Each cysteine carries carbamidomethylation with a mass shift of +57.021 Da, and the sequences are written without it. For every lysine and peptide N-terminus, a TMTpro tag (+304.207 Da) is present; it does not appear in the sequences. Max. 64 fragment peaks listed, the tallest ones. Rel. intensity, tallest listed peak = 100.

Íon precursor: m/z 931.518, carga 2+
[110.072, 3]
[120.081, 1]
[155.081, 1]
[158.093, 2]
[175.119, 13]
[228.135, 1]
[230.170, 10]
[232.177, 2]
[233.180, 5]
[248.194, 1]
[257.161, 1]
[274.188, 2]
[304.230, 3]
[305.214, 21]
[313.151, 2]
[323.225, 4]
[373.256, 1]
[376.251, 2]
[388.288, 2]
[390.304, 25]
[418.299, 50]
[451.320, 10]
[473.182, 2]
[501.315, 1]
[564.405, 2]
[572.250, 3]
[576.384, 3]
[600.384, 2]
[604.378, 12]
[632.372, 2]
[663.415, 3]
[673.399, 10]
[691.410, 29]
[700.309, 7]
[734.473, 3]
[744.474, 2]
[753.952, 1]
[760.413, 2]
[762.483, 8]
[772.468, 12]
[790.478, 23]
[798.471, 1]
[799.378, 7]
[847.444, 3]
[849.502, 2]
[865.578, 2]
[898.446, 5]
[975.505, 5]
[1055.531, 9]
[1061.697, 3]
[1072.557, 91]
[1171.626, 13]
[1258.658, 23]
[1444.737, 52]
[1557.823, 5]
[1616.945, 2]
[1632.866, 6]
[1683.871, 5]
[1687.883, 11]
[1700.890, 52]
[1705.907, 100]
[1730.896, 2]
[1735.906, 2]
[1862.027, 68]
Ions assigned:
y(10)	1072.557
precursor	1862.027
y(13)	1444.737
b(1)	418.299
b(3)	691.410
a(1)	390.304
y(12)	1258.658
b(4)	790.478
cleaved tag	305.214
y(11)	1171.626
y(1)	175.119
b(4)-H2O	772.468
b(2)	604.378
b(3)-H2O	673.399
y(10)-NH3	1055.531
a(4)	762.483
y(9)	975.505
y(7)	847.444
PGASCV internal	572.250
a(2)	576.384
a(3)	663.415
PGASC internal	473.182
y(1)-NH3	158.093
y(5)	600.384
y(2)	274.188
y(6)	760.413
PGAS internal	313.151
PG internal	155.081
y(2)-NH3	257.161
VQ internal	228.135
y(4)	501.315
y(3)	373.256
Assignment: IWSVPGASCVQVVR - secure, 99%
PTMs: only the fixed ones; Elemental formula: C77[13C]7H137N21[15N]2O22S; Calculated monoisotopic mass: 1861.0205 Da; Intensity explained: 65%; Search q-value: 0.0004; From protein: Pre-mRNA-processing factor 19 (PRPF19, A0A9F2QZG7); Position in protein: 290-303; Taxon: Python bivittatus; Measured neutral mass: 1861.021 Da; Order not shown by the fragments: G6-A7

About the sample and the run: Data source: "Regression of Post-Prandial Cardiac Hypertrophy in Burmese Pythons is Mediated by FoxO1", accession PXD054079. Source species: Python bivittatus. Recorded for this sample: material: heart ventricle tissue; mixed: pooled feeding timepoints (TMT multiplex). Protease: trypsin. These spectra were measured on Q Exactive HF-X. The software merged each recognised isotope cluster into one peak at charge 1.